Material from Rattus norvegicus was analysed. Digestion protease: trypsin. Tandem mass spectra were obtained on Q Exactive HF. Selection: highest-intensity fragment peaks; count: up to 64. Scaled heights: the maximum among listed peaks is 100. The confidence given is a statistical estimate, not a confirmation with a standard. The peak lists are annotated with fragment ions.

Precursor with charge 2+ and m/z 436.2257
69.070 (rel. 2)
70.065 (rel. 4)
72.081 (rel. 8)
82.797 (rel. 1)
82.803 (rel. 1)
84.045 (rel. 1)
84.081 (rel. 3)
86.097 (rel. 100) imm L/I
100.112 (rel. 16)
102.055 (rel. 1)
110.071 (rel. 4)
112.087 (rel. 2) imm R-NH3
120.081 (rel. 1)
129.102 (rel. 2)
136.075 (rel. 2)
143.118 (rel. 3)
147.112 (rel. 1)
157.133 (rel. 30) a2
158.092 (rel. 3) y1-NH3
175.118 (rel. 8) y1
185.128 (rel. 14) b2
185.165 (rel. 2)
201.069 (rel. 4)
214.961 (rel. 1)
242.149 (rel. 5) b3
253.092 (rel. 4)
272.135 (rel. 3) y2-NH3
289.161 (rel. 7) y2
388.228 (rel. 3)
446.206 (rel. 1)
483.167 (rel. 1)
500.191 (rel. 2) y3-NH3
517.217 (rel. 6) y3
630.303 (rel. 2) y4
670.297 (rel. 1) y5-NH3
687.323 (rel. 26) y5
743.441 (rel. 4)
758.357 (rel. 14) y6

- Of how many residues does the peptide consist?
  Residue count: 7.

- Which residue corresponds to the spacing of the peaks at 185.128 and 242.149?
  The two peaks differ by 57.021; this matches glycine (G), residue mass 57.021.

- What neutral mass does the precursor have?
  870.437 Da, the result of (m/z minus 1.00728) times 2.

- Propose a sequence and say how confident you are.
  IAGLC[Nethylmaleimide]NR
Certainty: 99%

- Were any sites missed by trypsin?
  Zero.

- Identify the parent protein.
  Sodium/potassium-transporting ATPase subunit alpha-1 (Atp1a1, P06685), residues 424 to 430 (not unique: other genes encoding it, 5).

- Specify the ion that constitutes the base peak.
  The peak at m/z 86.097 belongs to imm L/I, i.e. the immonium ion of leucine or isoleucine.

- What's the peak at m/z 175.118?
  Identity of m/z 175.118: y1 - the last residue (R), charge 1+.